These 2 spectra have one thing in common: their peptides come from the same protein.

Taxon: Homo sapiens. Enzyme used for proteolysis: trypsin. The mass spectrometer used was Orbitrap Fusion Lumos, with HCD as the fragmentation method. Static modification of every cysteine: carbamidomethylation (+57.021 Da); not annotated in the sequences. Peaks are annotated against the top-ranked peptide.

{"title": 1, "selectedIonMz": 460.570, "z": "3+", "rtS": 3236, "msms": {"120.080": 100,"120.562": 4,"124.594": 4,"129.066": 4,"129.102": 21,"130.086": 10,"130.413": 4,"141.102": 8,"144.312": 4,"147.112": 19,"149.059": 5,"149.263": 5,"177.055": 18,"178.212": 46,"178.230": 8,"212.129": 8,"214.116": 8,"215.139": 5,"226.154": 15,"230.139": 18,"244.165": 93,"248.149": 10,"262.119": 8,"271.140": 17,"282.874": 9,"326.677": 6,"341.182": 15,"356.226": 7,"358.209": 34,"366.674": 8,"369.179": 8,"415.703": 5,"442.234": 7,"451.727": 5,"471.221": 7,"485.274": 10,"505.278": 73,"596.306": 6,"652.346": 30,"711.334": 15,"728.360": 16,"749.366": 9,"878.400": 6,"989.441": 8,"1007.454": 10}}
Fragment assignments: 147.112 is y1 | 244.165 is y2 | 358.209 is y3 | 505.278 is y4 | 652.346 is y5 | 326.677 is y5²⁺ | 356.226 is b2 | 485.274 is b3 | 728.360 is b5 | 129.102 is y1-H2O | 130.086 is y1-NH3 | 226.154 is y2-H2O | 341.182 is y3-NH3 | 749.366 is y6-NH3 | 878.400 is y7-NH3 | 1007.454 is y8-NH3 | 596.306 is b4-H2O | 711.334 is b5-NH3 | 262.119 is internal NF | 120.080 is Imm-F
Suggested sequence: LK(gg)EENFFNPK (0.99)

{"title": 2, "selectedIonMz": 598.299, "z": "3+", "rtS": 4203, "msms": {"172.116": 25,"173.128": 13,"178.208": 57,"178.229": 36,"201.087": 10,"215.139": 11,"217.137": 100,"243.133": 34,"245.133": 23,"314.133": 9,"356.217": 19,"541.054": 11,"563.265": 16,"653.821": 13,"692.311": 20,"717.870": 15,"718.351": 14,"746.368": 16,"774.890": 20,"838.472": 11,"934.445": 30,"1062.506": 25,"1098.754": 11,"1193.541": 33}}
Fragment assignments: 563.265 is y5 | 692.311 is y6 | 934.445 is y7 | 1062.506 is y8 | 1193.541 is y9 | 653.821 is y10²⁺ | 718.351 is y11²⁺ | 774.890 is y12²⁺ | 245.133 is b2 | 217.137 is a2 | 201.087 is internal EA | 215.139 is internal LE-CO | 243.133 is internal LE | 356.217 is internal ILE
Suggested sequence: MILEIMQK(gg)EADETK (0.99)

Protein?
Insulin-like growth factor 2 mRNA-binding protein 2 (IGF2BP2, Q9Y6M1).

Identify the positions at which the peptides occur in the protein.
MILEIMQKEADETK (257-270), LKEENFFNPK (496-505).

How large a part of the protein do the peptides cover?
Covered: 24 of 599 residues = 4%.